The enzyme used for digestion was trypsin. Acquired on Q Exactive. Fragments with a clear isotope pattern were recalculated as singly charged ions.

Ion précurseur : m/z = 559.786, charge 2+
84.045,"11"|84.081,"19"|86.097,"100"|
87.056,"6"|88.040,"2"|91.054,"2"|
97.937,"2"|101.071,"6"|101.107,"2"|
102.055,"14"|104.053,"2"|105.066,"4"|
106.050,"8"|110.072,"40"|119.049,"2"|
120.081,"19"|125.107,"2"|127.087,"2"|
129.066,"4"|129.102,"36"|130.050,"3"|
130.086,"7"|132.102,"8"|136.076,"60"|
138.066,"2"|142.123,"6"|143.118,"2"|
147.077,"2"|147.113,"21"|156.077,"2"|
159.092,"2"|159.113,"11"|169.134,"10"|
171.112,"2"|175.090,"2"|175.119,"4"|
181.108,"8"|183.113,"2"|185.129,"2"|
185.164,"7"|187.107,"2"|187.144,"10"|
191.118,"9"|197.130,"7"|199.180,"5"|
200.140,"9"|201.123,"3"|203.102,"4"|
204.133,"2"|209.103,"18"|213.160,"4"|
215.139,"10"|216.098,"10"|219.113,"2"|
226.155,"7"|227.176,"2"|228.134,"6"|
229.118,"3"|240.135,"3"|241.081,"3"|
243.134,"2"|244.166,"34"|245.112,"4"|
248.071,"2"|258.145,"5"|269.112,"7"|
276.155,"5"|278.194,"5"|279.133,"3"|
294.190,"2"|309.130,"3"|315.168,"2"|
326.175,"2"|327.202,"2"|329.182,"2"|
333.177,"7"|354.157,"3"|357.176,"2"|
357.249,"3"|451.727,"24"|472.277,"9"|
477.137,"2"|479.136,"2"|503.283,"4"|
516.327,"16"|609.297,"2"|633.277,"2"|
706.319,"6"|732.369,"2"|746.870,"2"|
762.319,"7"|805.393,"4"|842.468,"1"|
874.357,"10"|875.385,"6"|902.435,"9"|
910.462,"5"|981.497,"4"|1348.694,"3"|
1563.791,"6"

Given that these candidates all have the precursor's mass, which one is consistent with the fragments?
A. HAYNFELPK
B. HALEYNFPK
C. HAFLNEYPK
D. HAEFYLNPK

Answer A: HAYNFELPK. b and y ions matched to peaks: 8 for A, 5 for B, 5 for C and 5 for D.

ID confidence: very strong, 99%
Matched peaks:
84.045: immonium E-H2O
84.081: immonium K-NH3
86.097: immonium L/I
87.056: immonium N
101.107: immonium K
102.055: immonium E
110.072: immonium H
120.081: immonium F
129.102: y1-H2O
130.086: y1-NH3
136.076: immonium Y
147.113: y1
181.108: a2
209.103: b2
215.139: int. EL-CO
226.155: y2-H2O
243.134: int. EL
244.166: y2
354.157: b3-H2O
357.249: y3
633.277: b5
762.319: b6
910.462: y7
981.497: y8